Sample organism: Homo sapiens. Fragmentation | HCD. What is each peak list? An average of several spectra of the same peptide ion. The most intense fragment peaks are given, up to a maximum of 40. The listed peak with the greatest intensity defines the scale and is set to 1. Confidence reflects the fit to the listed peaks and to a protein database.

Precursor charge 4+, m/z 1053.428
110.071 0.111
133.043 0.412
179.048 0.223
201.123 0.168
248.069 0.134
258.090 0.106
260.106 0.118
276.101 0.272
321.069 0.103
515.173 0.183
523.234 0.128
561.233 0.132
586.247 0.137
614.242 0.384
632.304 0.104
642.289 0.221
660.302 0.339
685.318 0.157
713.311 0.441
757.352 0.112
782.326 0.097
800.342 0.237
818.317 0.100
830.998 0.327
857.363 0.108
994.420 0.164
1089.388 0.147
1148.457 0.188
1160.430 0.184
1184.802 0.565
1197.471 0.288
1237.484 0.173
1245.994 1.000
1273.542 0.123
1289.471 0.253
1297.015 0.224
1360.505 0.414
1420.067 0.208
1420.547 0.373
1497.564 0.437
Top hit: VEGTC[+57.0215]LPPC[+57.0215]C[+57.0215]VVSC[+57.0215]TPPTC[+57.0215]C[+57.0215]QLHHAEASC[+57.0215]C[+57.0215]RPSYC[+57.0215]
Probability correct: 0.90
Next best: -
PTMs: carbamidomethylation on C5, carbamidomethylation on C9, carbamidomethylation on C10, carbamidomethylation on C14, carbamidomethylation on C19, carbamidomethylation on C20, carbamidomethylation on C29, carbamidomethylation on C30 and carbamidomethylation on C35
Elemental formula: C168H264N52O57S9
Theoretical neutral mass: 4209.6844 Da
Intensity explained: 74%
Bond coverage: 12 of 34
Protein match: Keratin-associated protein 1-3 (KRTAP1-3, Q8IUG1)
Position in protein: 115-149
Stretches of unproven order: V1-L6, P8-V11, S13-T15, P17-H23, S28-Y34
Peak identities: y1 (179.048), y8 (1089.388), y9 (1160.430), y10 (1289.471), y11 (1360.505), y12 (1497.564), y19++ (1197.471), y20++ (1245.994), y20+++ (830.998), y23++ (1420.067), b6 (660.302), b7 (757.352), b11 (1273.542), y20-NH3++ (1237.484), b6-H2O (642.289), a2 (201.123), a6 (632.304), internal SC[+57.0215] (248.069), internal PC[+57.0215] (258.090), internal C[+57.0215]V (260.106), internal C[+57.0215]C[+57.0215] (321.069), internal PPC[+57.0215]C[+57.0215] (515.173), internal PPC[+57.0215]C[+57.0215]V (614.242), internal PPC[+57.0215]C[+57.0215]VV (713.311), H immonium (110.071), C(cam) immonium (133.043), y23++ iso1 (1420.547)